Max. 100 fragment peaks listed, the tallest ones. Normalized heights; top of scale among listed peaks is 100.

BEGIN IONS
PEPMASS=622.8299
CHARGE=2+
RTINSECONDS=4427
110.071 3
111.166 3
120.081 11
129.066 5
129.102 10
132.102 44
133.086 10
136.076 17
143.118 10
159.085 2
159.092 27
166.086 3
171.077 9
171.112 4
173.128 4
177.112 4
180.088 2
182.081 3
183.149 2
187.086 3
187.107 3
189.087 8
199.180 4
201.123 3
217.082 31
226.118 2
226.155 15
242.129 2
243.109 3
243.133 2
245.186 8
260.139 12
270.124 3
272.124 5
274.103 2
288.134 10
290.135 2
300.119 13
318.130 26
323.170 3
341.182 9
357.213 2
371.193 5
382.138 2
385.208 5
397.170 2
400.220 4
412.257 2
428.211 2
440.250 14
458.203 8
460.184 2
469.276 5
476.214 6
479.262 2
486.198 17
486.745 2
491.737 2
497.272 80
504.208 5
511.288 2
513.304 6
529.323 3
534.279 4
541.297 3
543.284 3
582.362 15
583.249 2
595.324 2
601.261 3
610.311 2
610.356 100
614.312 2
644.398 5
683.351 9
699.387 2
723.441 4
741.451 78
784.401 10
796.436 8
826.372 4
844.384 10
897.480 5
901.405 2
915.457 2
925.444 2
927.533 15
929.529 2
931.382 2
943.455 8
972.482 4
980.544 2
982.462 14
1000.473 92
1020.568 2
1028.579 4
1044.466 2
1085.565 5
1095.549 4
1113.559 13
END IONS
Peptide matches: {"TDTWPKDVGIL": "99%"}
PTMs: none; Elemental formula: C57H89N13O18; Precursor mass error: +0.3 ppm; Share of listed intensity explained: 76%; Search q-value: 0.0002; From protein: Hydroxymethylglutaryl-CoA synthase, mitochondrial (HMGCS2, P54868); Position in protein: 47-57; Taxon: Homo sapiens; Measured neutral mass: 1243.645 Da; Order not fixed by the main ion series: T1-D2, K6-D7
Peak identities: 610.36 [int PKDVGI]; 1000.47 [b9]; 497.27 [int PKDVG]; 741.45 [y7]; 132.10 [y1]; 217.08 [b2]; 159.09 [imm W]; 318.13 [b3]; 486.20 [b4-H2O]; 927.53 [y8]; 226.16 [int PK]; 982.46 [b9-H2O]; 440.25 [int PKDV]; 300.12 [b3-H2O]; 1113.56 [b10]; 260.14 [int TW-CO]; 143.12 [int GI-CO]; 844.38 [b7]; 288.13 [int TW]; 341.18 [int PKD]; 189.09 [a2]; 943.46 [b8]; 245.19 [y2]; 476.21 [a4]; 385.21 [int DVGI]; 644.40 [y6]; 272.12 [int DVG]; 504.21 [b4]; 1085.57 [a10]; 723.44 [y7-H2O]; 972.48 [a9]; 171.11 [int GI]; 1095.55 [b10-H2O]; 1028.58 [y9]; 826.37 [b7-H2O]; 400.22 [int KDVG]; 601.26 [b5]; 270.12 [int TW-H2O]; 925.44 [b8-H2O]; 915.46 [a8]; 583.25 [b5-H2O]; 491.74 [b9-H2O++]; 290.14 [a3]; 614.31 [prec-NH3++]

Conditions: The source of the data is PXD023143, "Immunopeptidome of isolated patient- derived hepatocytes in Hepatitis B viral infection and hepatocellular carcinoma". The analysed material came from Homo sapiens. Experimental condition: extract: HLA-I bound peptides (immunoprecipitation). The analysis was done without digesting the sample with a protease. The peptide ions were fragmented by HCD; the mass spectrometer was Orbitrap Fusion Lumos.